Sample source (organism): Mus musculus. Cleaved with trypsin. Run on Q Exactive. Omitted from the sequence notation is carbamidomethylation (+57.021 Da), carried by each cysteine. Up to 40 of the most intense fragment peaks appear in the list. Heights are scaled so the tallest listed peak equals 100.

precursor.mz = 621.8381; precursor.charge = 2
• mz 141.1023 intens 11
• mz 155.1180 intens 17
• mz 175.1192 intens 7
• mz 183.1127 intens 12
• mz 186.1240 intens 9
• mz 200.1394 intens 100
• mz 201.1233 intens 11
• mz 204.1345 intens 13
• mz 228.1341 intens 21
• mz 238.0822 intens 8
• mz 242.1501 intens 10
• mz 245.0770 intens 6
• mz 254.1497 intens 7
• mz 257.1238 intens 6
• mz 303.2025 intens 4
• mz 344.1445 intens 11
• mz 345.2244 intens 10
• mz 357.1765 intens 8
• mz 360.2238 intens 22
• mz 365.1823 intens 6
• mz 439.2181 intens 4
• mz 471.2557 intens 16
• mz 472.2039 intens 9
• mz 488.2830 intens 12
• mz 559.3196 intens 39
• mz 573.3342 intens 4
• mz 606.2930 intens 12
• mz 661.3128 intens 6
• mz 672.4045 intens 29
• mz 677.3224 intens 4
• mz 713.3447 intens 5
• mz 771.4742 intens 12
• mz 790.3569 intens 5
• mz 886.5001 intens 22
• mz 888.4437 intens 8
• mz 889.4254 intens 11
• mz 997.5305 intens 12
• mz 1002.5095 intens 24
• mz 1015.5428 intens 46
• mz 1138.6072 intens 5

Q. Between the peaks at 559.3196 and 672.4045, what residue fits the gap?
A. Difference 113.0849, in line with leucine or isoleucine (L/I) (residue mass 113.0841).

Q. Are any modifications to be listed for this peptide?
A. None to report.

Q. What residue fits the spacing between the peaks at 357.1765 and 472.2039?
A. Difference 115.0274, in line with aspartate (D) (residue mass 115.0269).

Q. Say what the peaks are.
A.
  204.1345 y2+ +GK
  303.2025 y3+ +V
  360.2238 y4+ +G
  488.2830 y5+ +Q
  559.3196 y6+ +A
  672.4045 y7+ +I
  771.4742 y8+ +V
  886.5001 y9+ +D
  1015.5428 y10+ +E
  228.1341 b2+ +NI
  357.1765 b3+ +E
  472.2039 b4+ +D
  186.1240 y2-H2O+
  471.2557 y5-NH3+
  997.5305 y10-H2O+
  200.1394 a2+
  245.0770 int. ED
  257.1238 int. AQG
  344.1445 int. EDV

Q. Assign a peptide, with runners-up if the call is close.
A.
  NIEDVIAQGVGK | 99%

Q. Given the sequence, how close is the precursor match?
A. The calculated m/z equals 621.8381; accordingly, the error equals +0.1 ppm.

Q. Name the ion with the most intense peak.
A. The peak at m/z 200.1394 belongs to a2+, i.e. the first 2 residues (NI), charge 1+, minus CO.

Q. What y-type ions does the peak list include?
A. y2, y3, y4, y5, y6, y7, y8, y9 and y10.